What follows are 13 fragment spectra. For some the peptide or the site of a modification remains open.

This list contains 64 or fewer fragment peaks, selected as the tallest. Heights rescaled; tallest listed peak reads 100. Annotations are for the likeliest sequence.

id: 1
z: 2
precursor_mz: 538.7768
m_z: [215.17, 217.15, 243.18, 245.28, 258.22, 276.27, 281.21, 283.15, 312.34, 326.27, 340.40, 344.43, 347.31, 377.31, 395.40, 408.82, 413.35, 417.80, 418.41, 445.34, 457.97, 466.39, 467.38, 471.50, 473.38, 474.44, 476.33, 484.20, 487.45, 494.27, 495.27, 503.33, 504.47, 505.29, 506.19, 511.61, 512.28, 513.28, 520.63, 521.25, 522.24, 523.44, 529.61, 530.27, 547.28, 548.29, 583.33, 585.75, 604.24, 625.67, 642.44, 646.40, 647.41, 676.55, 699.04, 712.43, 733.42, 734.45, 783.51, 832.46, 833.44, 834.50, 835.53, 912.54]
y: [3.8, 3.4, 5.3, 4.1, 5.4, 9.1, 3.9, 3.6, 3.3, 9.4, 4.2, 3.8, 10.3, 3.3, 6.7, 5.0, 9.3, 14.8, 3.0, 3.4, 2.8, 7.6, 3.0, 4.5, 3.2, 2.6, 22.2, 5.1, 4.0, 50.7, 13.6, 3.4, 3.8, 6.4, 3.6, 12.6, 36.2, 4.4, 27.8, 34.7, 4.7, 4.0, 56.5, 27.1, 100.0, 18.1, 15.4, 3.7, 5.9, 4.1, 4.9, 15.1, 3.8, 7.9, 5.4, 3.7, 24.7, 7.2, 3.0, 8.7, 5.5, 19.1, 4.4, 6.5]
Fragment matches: none made
Plausible peptides: unassigned

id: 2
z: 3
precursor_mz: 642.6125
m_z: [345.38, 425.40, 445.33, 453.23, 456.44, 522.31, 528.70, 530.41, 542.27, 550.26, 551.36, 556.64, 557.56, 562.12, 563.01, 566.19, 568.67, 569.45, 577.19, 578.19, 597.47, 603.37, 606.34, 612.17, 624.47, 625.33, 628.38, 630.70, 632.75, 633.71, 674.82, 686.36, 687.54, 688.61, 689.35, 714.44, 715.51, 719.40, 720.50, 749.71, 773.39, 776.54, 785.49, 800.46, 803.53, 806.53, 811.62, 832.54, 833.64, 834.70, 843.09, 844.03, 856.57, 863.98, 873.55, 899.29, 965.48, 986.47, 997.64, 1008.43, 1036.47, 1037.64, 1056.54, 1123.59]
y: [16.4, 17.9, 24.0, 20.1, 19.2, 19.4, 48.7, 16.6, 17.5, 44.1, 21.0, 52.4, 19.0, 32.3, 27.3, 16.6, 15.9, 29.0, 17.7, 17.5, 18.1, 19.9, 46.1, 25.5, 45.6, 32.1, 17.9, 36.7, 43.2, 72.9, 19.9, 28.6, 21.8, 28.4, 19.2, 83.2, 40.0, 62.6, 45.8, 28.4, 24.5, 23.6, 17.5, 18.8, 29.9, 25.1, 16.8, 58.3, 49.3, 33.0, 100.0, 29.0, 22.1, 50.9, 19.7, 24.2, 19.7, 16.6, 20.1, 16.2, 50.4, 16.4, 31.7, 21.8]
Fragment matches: none made
Plausible peptides: no peptide assigned

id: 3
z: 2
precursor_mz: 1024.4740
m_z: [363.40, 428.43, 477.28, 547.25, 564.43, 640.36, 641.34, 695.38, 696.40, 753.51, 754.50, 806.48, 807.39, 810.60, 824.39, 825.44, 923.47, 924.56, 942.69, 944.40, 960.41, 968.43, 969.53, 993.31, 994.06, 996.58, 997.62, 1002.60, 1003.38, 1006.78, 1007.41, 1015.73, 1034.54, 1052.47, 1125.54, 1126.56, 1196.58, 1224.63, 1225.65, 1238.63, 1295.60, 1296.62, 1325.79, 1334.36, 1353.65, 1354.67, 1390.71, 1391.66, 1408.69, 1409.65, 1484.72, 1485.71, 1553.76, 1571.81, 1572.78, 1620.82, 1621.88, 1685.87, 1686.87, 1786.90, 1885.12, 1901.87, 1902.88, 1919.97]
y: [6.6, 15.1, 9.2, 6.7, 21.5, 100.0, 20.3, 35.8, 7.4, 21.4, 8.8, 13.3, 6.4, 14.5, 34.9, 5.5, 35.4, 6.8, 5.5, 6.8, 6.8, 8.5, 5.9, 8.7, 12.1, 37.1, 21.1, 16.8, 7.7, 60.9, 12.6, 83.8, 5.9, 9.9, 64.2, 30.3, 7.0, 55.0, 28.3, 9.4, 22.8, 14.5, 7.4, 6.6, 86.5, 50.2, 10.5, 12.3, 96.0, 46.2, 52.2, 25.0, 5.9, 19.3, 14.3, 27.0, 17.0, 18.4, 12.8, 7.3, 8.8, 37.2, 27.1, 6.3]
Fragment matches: none made
Plausible peptides: unassigned

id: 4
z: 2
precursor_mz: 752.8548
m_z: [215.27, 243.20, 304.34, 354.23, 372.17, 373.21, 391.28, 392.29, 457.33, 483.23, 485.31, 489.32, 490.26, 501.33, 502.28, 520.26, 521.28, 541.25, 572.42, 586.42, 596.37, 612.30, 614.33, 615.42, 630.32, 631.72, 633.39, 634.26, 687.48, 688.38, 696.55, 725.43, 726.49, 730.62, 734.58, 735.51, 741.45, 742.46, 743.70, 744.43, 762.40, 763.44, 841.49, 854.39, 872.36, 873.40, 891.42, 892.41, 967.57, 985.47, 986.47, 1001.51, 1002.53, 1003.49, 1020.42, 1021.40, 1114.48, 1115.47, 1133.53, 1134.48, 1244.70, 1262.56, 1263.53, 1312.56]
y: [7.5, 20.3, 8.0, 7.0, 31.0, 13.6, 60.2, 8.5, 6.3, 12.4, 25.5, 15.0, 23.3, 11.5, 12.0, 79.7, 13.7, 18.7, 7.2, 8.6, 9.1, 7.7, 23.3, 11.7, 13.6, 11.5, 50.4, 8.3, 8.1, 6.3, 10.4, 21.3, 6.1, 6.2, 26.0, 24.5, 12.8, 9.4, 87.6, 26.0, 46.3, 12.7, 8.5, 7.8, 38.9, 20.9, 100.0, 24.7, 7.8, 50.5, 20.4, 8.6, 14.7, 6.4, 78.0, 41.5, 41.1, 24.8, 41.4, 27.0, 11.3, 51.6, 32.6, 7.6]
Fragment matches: none made
Plausible peptides: none found

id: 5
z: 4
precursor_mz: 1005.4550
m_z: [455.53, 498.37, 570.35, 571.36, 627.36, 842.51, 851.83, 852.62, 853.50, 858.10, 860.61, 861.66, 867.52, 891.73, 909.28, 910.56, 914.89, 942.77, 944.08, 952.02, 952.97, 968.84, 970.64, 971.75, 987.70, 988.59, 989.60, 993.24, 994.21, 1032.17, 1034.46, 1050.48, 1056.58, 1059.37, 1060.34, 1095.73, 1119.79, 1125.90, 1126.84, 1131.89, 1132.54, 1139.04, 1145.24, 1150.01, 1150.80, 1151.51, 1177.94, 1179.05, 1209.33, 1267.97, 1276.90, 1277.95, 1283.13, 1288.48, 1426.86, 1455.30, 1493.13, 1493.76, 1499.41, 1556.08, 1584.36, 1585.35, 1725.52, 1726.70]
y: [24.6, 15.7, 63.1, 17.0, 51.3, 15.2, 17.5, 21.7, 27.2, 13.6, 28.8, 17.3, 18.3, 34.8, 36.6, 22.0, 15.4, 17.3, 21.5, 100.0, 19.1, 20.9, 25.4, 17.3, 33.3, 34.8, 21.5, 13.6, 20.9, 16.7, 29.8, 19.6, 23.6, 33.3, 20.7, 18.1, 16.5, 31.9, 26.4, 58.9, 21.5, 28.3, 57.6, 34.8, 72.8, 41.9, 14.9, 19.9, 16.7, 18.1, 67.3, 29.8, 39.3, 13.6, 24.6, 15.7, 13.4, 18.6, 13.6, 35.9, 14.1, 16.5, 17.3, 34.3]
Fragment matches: none made
Plausible peptides: no peptide assigned

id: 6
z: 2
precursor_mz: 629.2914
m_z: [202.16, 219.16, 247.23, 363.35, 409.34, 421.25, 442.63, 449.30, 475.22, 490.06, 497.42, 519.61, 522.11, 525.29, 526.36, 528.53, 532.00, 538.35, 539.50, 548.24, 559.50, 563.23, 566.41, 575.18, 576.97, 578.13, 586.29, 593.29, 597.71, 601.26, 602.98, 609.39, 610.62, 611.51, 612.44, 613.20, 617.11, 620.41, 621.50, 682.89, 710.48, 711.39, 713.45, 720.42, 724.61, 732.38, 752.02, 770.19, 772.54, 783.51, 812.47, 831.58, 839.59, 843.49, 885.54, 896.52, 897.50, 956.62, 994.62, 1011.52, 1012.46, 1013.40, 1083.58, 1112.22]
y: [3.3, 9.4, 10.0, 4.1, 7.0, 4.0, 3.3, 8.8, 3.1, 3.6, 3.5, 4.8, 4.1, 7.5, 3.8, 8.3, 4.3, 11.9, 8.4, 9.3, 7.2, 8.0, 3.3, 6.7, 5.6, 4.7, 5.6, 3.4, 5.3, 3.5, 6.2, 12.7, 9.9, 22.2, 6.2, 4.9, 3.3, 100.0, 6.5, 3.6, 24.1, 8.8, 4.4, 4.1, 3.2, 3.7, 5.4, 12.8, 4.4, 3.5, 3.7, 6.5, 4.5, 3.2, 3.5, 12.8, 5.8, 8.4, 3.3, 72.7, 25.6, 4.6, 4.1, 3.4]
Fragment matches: none made
Plausible peptides: not identified

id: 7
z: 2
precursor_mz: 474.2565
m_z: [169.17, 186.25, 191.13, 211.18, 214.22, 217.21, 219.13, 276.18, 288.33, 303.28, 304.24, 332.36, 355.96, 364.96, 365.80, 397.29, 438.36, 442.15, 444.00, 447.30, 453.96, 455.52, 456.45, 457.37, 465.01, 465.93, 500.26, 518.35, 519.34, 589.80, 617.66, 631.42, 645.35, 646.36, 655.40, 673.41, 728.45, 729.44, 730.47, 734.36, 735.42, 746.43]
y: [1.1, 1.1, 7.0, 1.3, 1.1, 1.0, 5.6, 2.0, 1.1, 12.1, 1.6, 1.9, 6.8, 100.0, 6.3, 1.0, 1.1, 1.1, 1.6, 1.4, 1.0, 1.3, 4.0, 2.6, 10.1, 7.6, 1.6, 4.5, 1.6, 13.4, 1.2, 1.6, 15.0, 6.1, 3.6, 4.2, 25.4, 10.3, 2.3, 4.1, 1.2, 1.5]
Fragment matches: none made
Plausible peptides: none found

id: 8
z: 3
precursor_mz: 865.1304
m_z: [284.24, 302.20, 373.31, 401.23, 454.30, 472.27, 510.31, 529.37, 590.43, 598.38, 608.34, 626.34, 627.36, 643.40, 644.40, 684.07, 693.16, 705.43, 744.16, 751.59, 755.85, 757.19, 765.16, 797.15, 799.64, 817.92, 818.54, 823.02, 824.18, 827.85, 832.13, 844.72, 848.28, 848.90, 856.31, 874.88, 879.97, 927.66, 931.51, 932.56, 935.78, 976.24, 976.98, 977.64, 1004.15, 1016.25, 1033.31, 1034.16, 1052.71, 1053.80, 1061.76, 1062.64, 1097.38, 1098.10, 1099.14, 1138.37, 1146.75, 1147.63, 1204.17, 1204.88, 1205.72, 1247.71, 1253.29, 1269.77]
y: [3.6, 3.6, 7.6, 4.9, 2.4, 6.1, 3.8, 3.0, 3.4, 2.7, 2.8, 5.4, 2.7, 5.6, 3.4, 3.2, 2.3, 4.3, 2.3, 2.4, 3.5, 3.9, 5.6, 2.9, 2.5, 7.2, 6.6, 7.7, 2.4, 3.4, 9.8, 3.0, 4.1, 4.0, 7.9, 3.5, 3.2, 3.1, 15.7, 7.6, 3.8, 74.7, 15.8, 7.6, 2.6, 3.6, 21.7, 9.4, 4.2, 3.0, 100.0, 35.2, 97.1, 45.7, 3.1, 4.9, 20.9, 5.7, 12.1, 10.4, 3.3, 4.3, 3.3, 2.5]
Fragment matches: none made
Plausible peptides: unknown

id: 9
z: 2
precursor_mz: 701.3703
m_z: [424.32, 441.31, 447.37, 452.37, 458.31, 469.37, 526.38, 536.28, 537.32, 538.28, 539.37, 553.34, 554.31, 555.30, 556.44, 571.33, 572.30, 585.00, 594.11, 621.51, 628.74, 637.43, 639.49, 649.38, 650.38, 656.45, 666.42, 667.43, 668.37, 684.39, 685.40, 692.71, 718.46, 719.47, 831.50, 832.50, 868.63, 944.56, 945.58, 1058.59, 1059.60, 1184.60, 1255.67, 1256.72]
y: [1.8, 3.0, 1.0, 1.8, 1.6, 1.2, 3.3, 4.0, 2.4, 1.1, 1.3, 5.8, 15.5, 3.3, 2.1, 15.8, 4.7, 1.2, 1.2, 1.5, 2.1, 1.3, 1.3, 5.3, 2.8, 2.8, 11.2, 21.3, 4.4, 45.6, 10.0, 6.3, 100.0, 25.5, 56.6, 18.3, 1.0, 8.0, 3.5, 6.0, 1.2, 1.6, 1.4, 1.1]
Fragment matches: none made
Plausible peptides: unknown

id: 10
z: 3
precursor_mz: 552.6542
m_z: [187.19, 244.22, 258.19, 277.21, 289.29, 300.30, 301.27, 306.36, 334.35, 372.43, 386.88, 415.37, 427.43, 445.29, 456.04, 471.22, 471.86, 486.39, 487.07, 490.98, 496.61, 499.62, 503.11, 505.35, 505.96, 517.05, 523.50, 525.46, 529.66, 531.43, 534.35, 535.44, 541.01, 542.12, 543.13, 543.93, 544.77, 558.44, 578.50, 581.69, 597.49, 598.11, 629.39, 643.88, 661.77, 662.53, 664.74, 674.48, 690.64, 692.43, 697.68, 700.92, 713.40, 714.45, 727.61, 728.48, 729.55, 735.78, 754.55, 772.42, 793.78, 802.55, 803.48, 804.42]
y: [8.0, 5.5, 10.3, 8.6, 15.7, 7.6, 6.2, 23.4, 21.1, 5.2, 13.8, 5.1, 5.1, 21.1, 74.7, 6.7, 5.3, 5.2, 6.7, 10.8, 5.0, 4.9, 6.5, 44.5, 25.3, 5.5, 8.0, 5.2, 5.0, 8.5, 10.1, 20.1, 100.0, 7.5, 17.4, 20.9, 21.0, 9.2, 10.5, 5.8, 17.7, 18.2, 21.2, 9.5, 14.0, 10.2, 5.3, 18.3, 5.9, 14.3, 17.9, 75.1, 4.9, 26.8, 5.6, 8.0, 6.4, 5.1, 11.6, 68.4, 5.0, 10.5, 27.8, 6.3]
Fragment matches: 697.68 y6 | 427.43 y7²⁺ | 456.04 y8²⁺ | 505.35 y9²⁺ | 541.01 y10²⁺ | 597.49 y11²⁺ | 735.78 y13²⁺ | 490.98 y13³⁺ | 187.19 b2 | 334.35 b3 | 803.48 b8 | 445.29 b4-H2O | 558.44 b5-H2O | 629.39 b6-H2O | 728.48 b7-H2O | 306.36 a3 | 804.42 b8 13C
Plausible peptides:
- EGFELAVGRPQVILK [99%]
Chemical formula: C76H126N20O21; Precursor error: +0.1 ppm; Backbone bonds with an ion: 8 of 14; Order not shown by the fragments: E1-G2, P10-K15

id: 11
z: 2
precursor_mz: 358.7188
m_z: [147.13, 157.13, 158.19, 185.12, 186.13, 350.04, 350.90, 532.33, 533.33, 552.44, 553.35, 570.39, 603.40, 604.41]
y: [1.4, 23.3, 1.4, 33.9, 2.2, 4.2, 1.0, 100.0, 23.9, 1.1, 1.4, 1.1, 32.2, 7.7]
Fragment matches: 147.13 y1 | 532.33 y5 | 603.40 y6 | 185.12 b2 | 570.39 b6 | 553.35 b6-NH3 | 157.13 a2 | 533.33 y5 13C | 604.41 y6 13C
Plausible peptides:
- LAGNTIK [70%]

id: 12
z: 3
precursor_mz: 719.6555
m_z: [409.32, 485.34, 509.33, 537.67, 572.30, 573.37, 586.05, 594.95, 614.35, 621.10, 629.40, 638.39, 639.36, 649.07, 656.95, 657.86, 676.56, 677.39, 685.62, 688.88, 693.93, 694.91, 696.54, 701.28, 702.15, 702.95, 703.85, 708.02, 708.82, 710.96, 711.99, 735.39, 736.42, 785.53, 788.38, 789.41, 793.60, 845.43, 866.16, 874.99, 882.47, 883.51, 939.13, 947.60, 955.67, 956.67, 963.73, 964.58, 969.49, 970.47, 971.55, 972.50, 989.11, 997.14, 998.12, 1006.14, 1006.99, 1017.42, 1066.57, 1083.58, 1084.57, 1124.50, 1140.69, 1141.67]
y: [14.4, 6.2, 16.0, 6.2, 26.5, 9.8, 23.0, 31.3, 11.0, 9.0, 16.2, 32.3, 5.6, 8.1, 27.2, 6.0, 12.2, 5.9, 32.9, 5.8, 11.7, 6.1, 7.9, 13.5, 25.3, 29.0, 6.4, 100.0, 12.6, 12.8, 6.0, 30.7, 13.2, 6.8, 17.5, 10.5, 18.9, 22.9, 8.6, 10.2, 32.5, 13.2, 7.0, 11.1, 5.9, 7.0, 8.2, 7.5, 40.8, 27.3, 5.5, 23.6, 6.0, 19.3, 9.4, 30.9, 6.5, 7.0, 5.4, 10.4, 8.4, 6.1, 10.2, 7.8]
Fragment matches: none made
Plausible peptides: no confident match

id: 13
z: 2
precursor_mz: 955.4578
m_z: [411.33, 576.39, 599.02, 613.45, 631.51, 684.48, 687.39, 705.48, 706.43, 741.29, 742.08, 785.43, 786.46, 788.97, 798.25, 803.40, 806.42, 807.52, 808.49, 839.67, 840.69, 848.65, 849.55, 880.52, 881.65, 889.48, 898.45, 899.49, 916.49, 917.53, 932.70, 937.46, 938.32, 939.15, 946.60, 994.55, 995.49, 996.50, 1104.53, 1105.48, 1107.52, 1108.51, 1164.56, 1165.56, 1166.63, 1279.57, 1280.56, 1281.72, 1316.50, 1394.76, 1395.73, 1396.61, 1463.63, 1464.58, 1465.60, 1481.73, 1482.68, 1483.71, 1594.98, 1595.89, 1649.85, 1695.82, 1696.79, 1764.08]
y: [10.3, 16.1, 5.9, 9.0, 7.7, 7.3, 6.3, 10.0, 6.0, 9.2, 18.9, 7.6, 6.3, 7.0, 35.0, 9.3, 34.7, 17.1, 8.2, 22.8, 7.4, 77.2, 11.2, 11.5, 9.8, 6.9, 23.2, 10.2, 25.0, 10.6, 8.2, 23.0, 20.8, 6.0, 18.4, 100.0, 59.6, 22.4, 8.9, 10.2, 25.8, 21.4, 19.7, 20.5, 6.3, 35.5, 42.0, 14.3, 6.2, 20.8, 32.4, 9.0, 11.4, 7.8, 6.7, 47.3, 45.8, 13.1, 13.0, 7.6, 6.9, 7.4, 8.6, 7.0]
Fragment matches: none made
Plausible peptides: unidentified

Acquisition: Species in the dataset: Bathymodiolus thermophilus and Bathymodiolus azoricus. Digestion enzyme: trypsin. Low-resolution MS/MS; allow 0.5 m/z on fragment masses.